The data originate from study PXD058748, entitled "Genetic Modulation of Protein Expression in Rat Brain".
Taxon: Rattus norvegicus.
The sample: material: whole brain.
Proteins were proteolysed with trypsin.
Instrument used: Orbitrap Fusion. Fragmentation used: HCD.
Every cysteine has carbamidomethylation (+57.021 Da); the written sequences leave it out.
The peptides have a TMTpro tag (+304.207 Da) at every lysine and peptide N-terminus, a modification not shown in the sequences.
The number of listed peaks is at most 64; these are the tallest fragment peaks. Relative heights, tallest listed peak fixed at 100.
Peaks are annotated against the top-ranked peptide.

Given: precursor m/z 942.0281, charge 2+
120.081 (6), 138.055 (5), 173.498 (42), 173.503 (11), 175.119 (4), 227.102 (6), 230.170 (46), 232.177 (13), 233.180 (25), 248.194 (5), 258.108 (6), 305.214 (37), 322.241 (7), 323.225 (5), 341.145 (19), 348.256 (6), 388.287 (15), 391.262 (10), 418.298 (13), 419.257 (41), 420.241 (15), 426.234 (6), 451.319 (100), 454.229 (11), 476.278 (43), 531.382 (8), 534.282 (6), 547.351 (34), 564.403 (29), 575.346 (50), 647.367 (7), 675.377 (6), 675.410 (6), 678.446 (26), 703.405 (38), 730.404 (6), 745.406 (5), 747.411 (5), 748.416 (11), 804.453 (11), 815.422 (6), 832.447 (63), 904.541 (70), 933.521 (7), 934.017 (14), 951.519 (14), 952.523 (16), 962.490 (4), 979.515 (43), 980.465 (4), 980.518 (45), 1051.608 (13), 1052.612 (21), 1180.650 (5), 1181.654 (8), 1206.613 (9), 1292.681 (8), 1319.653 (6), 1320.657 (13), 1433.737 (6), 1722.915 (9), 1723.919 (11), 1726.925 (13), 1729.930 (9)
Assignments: 120.081 = imm(F), 227.102 = int PE, 258.108 = int QE, 305.214 = intact tag, 341.145 = int PEN, 391.262 = a1, 419.257 = b1, 451.319 = y1, 454.229 = int PENI, 476.278 = b2, 547.351 = a3, 564.403 = y2, 575.346 = b3, 675.410 = a4, 678.446 = y3, 703.405 = b4, 804.453 = a5, 815.422 = b5-NH3, 832.447 = b5, 904.541 = y5, 933.521 = prec-NH3++, 934.017 = prec-NH3++ M+1, 951.519 = a6, 952.523 = a6 M+1, 962.490 = b6-NH3, 979.515 = b6, 980.518 = b6 M+1, 1051.608 = y6, 1180.650 = y7, 1319.653 = b9
Best match: NGVQEFPENIK
How sure: very high, 99%
Molecular formula: C72[13C]14H137N17[15N]4O25
Theoretical neutral mass: 1882.0446 Da
Cleavages seen: 9 of 10
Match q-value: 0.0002
Residues the ladder does not order: P7-E8